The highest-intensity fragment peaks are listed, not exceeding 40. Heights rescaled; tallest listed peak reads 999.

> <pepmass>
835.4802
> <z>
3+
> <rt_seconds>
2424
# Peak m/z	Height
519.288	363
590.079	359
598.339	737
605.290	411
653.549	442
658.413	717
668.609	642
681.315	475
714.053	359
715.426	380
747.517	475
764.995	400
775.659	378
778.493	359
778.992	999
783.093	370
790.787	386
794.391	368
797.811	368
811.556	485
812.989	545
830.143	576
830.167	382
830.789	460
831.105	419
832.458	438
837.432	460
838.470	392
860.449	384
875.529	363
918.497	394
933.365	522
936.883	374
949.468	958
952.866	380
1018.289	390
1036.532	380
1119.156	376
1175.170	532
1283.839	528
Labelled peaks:
y8 949.47
b13(2+) 778.49
b20(2+) 1175.17
Proposed peptide: SRQYKLLIKALQLPEPDLEIH
Match probability: 60%
Next best: anything else, probability 40%

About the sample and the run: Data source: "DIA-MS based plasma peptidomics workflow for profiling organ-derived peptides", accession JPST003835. The analysed material came from Mus musculus. Conditions of this sample: material: liver; extract: endogenous peptide extract. The peptides under study were measured in the absence of a protease digestion step. The mass spectrometer was timsTOF HT.